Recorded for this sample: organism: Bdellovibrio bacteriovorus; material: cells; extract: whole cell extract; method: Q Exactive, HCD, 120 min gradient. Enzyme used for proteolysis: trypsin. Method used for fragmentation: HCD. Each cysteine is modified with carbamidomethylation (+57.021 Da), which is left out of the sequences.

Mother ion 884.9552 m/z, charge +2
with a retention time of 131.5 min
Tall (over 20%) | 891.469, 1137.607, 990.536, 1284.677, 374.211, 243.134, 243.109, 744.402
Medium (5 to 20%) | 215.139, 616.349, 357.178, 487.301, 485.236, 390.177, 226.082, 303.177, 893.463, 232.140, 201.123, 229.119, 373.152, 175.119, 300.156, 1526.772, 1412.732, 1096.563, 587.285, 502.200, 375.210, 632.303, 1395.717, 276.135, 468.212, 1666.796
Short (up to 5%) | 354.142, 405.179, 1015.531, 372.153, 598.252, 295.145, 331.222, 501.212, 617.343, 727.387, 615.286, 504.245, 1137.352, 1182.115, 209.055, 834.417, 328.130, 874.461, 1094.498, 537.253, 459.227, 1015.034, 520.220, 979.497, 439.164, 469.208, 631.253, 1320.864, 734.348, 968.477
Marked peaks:
y1	175.119
y2	232.140
y3	303.177
y4	374.211
y5	487.301
y6	616.349
y7	744.402
y8	891.469
y9	990.536
y10	1137.607
y11	1284.677
y12	1412.732
y13	1526.772
b2	243.134
b3	357.178
b4	485.236
b5	632.303
b4-17	468.212
b5-17	615.286
a2	215.139
int. NQ	243.109
int. QF	276.135
int. FF	295.145
int. ENQ-18	354.142
int. ENQ	372.153
int. NQF	390.177
int. FQE	405.179
int. VFQE	504.245
Putative IDs:
1) LENQFFVFQEIAAGR: 99%
Elemental formula: C82H121N21O23; Mass error: +0.8 ppm; Intensity explained: 77%; Taxon: Bdellovibrio bacteriovorus